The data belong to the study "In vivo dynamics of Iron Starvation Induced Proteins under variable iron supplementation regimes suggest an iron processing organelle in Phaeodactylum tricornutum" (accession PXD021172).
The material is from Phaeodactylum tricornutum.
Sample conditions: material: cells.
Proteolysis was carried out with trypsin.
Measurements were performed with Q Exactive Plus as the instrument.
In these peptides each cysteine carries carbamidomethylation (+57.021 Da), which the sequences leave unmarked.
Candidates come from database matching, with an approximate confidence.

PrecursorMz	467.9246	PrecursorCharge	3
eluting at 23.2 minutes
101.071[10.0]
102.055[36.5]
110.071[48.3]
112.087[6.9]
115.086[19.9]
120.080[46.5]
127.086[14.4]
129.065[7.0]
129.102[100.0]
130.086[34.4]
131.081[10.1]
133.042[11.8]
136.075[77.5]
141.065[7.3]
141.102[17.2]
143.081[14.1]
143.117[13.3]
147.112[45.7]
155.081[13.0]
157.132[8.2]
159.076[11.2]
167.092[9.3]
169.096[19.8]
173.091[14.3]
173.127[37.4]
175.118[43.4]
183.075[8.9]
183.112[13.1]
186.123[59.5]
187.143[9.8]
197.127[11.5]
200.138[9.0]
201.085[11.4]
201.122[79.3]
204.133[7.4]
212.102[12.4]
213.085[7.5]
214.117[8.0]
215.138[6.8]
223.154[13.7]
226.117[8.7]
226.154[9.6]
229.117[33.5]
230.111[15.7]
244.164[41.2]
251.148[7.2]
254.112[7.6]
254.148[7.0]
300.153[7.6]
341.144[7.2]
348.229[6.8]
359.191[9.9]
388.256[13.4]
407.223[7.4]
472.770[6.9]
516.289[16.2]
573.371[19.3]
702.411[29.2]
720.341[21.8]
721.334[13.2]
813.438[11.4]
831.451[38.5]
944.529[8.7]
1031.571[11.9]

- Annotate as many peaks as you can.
  129.102: y(1)-H2O+, 201.122: a(2)+, 147.112: y(1)+, 831.451: y(8)+, 102.055: imm E, 130.086: y(1)-NH3+, 229.117: b(2)+, 702.411: y(7)+, 573.371: y(6)+, 516.289: y(10)++, 230.111: int(AAS), 388.256: y(4)+, 212.102: int(AAS-H2O), 1031.571: y(10)+, 813.438: y(8)-H2O+, 944.529: y(9)+, 300.153: b(3)+, 407.223: y(8)-H2O++, 472.770: y(9)++

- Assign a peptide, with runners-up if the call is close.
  {"VEAASLEEGKAGLK": "secure"}

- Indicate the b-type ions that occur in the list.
  b2 and b3.